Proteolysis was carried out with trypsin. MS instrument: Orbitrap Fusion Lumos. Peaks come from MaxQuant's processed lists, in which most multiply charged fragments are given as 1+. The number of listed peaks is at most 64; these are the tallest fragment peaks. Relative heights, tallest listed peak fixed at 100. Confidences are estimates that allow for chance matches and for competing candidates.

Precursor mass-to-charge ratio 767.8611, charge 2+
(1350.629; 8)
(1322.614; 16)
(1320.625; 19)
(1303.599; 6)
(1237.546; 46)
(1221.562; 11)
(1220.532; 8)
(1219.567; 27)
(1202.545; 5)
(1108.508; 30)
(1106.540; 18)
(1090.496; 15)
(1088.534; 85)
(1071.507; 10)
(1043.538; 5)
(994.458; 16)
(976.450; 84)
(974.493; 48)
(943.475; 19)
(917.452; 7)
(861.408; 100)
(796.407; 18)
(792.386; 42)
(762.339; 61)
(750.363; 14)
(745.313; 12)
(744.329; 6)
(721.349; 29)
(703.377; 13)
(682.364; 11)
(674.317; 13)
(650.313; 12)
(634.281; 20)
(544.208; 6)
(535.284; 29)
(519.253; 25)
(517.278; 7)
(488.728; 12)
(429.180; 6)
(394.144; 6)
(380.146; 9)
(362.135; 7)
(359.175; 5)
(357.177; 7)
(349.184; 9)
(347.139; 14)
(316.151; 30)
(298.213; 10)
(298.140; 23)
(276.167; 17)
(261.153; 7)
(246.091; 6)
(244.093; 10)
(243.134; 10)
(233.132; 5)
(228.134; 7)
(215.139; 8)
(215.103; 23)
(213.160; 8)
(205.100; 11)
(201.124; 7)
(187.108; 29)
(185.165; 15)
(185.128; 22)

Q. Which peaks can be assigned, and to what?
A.
y2 +TR	276.167
y4 +NE	519.253
y5 +D	634.281
y6 +Q	762.339
y7 +V	861.408
y8 +L	974.493
y9 +N	1088.534
y10 +M	1219.567
y11 +T	1320.625
b2 +DV	215.103
b3 +T	316.151
b6 +MNL	674.317
y6-H2O	744.329
y6-NH3	745.313
y9-NH3	1071.507
y10-NH3	1202.545
y11-NH3	1303.599
b3-H2O	298.140
b4-H2O	429.180
b5-NH3	544.208
a2	187.108
internal-LV-CO	185.165
internal-VT	201.124
internal-LV	213.160
internal-NL	228.134
internal-QD	244.093
internal-MN	246.091
internal-TMN	347.139
internal-MNL	359.175

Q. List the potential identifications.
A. DVTMNLVQDNETR
Probability: 99%

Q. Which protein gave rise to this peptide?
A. Proteasome activator BLM10 (BLM10, P43583), residues 1613 to 1625.

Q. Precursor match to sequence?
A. Theory gives m/z 767.8619; the error is then -1.1 ppm.